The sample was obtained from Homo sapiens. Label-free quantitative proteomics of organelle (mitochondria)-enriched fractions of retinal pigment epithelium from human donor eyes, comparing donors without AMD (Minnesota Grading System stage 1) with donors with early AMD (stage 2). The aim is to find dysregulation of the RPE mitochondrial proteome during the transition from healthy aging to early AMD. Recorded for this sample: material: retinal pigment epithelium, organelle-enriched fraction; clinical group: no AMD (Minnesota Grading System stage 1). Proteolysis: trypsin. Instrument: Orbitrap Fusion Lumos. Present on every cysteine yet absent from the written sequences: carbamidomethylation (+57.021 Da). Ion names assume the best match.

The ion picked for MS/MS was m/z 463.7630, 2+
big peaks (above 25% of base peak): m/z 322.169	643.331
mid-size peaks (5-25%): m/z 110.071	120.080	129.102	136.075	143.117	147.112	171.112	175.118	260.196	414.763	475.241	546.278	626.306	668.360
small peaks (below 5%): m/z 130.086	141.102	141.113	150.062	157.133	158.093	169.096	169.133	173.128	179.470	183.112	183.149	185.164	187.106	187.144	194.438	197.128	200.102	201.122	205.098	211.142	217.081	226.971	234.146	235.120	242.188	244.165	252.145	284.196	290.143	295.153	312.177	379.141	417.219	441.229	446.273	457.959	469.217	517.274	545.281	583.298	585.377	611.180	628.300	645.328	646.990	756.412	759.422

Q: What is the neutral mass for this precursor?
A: By the relation M = (m/z − 1.00728) × 2, M is 925.511 Da.

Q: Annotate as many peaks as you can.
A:
| m/z | ion |
|---|---|
| 110.071 | immonium H |
| 136.075 | immonium Y |
| 141.102 | int. PA-CO |
| 143.117 | a2 |
| 158.093 | y1-NH3 |
| 169.096 | int. PA |
| 171.112 | b2 |
| 175.118 | y1 |
| 183.149 | int. IP-CO |
| 211.142 | int. IP |
| 284.196 | b3 |
| 295.153 | y2-NH3 |
| 312.177 | y2 |
| 322.169 | y5²⁺ |
| 469.217 | int. PAYH |
| 475.241 | y3 |
| 546.278 | y4 |
| 626.306 | y5-NH3 |
| 643.331 | y5 |
| 756.412 | y6 |

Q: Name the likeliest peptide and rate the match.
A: GLIPAYHR 99%

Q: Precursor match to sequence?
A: The mass error is -2.1 ppm, as the calculated m/z is 463.7640.